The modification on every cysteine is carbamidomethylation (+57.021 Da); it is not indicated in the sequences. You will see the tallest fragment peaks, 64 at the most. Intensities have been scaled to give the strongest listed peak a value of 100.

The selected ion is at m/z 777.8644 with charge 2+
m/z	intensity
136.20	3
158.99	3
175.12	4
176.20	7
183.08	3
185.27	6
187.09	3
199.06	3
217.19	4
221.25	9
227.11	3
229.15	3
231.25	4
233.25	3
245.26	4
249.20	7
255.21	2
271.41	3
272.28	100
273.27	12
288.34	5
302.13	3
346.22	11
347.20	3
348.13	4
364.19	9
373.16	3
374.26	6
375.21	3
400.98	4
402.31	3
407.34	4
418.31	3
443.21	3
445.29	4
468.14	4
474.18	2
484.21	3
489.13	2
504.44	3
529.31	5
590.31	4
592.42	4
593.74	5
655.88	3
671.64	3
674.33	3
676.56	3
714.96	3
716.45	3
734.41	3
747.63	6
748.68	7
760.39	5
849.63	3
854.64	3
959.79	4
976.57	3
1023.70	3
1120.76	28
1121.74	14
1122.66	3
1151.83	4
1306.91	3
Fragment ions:
y1 +R	175.12
y2 +P	272.28
y5 +AAD	529.31
y7++ +AF	374.26
y9 +FE	1023.70
y10 +P	1120.76
b2 +FT	249.20
b3 +D	364.19
y2-NH3	255.21
b2-H2O	231.25
b3-H2O	346.22
a2	221.25
a4	407.34
y10 isotope	1121.74
ID: FTDAPFEAFAADPR (confidence 0.99)
Modified residues: none | Formula: C72H99N17O22 | Precursor mass error: -0.5 ppm | Intensity explained: 53% | Bond coverage: 8 of 13 | Protein match: cysteine-S-conjugate beta-lyase (DR_1452, Q9RUD5) | Organism: Deinococcus radiodurans | Measured neutral mass: 1553.714 Da

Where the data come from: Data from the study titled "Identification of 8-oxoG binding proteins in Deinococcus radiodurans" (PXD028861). Material from Deinococcus radiodurans R1 = ATCC 13939 = DSM 20539 was analysed. Experimental condition: strain: R1 (ATCC 13939); material: whole-cell lysate; genotype: wild type; treatment: 8-oxoG-modified RNA bait; medium: TGY; time: harvested at OD600 0.8; extract: RNA affinity pull-down eluate. Digestion was done with trypsin. Precursors were fragmented using HCD. Fragment masses are of low resolution, good to about 0.5 m/z.